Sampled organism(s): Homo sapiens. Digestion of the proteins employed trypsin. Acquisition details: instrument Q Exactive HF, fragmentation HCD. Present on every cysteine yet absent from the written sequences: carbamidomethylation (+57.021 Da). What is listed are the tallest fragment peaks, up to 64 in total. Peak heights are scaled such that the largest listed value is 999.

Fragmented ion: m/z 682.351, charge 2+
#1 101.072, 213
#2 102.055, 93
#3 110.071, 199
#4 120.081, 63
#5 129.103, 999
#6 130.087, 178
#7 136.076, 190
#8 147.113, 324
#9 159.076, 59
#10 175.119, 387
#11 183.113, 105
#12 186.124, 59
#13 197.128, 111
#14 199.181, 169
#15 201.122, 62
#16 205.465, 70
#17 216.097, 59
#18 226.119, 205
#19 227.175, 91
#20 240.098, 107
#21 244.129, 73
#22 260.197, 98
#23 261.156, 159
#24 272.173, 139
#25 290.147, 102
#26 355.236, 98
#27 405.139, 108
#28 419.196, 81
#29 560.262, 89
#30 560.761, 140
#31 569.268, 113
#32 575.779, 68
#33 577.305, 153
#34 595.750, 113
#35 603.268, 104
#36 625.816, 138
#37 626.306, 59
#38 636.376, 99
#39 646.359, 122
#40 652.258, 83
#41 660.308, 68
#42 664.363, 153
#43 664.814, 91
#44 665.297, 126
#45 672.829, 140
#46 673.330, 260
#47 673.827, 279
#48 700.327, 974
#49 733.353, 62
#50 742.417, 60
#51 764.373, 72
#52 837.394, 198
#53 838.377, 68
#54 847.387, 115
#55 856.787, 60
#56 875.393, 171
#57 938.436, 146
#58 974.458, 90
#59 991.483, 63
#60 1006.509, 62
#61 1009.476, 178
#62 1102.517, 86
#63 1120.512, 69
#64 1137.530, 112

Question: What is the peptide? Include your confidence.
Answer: ILQATHPPSEDR
ID confidence: confident, 99%

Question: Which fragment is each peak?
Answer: {"y6": 700.327, "y1": 175.119, "immonium Q": 101.072, "immonium H": 110.071, "y7": 837.394, "y9": 1009.476, "a2": 199.181, "y8": 938.436, "y10-NH3^2": 560.761, "y11^2": 625.816, "b6-H2O": 646.359, "y10^2": 569.268, "y10": 1137.530, "y5": 603.268, "y2": 290.147, "b3": 355.236, "immonium E": 102.055, "b2": 227.175, "y10-H2O^2": 560.262, "y3": 419.196, "y10-NH3": 1120.512}

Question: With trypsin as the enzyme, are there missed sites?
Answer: Missed sites: 0.

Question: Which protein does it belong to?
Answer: Lysine-specific demethylase 5A (KDM5A, P29375), residues 1468 to 1479.